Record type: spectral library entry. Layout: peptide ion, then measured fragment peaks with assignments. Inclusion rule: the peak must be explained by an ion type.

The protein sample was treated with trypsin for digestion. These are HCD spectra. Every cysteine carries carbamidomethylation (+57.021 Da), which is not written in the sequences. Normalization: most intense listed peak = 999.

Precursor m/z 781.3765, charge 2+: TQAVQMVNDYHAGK
110.072 210 imm H
129.102 265 y1-H2O
136.076 149 imm Y
204.134 134 y2
212.103 127 b2-H2O
228.134 124 internal VQ
230.114 999 b2
275.171 137 y3
301.153 795 b3
400.213 137 b4
412.232 205 y4
575.297 196 y5
804.378 255 y7
903.434 261 y8
1034.483 286 y9
1145.507 277 y10-NH3
1162.529 247 y10
1261.612 199 y11
Estimated probability: 0.99

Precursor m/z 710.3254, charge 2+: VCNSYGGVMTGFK
104.053 67 imm M
120.081 332 imm F
129.103 246 y1-H2O
130.086 138 y1-NH3
133.043 234 imm C(cam)
136.076 319 imm Y
147.113 327 y1
184.072 85 internal NS-H2O
202.082 76 internal NS
214.118 167 internal GGV
232.112 377 a2
260.107 937 b2
275.081 274 internal CN
294.181 139 y2
344.102 107 internal CNS-H2O
351.203 305 y3
362.111 167 internal CNS
365.145 80 internal NSY
374.150 120 b3
443.170 95 b4-H2O
452.251 490 y4
461.177 133 b4
583.293 373 y5
739.380 262 y7
796.404 999 y8
959.470 433 y9
1046.498 492 y10
1143.513 139 y11-NH3
1160.536 532 y11
Estimated probability: 0.99

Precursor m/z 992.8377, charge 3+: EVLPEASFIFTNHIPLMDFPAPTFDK
211.108 117 b2-H2O
211.143 76 internal LP
227.103 284 internal PE
229.119 608 b2
262.140 51 y2
298.140 244 internal PEA
342.200 58 b3
385.172 61 internal PEAS
409.207 84 y3
457.212 76 internal PLMD
461.205 102 internal PTFD
500.225 55 internal FTNH
532.240 91 internal PEASF
589.300 50 y5-H2O
607.309 516 y5
645.326 122 internal PEASFI
678.349 78 y6
775.399 439 y7
922.468 324 y8
1037.507 84 y9
1117.538 58 y19-NH3^2
1168.532 111 y10
1205.102 61 y21^2
1318.153 186 y23^2
1378.673 999 y12
1491.763 94 y13
1492.764 97 y13 isotope
1628.807 67 y14
Estimated probability: 0.99

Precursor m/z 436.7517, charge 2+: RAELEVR
72.082 999 imm V
84.045 77 imm E-H2O
86.097 574 imm L/I
102.056 82 imm E
112.087 61 imm R-NH3
157.109 37 y1-H2O
158.093 48 y1-NH3
175.119 302 y1
257.161 39 y2-NH3
274.188 252 y2
428.237 123 precursor-NH3^2
470.275 34 b4
571.322 47 a5
582.292 34 b5-NH3
599.316 221 b5
716.392 53 y6
Estimated probability: 0.95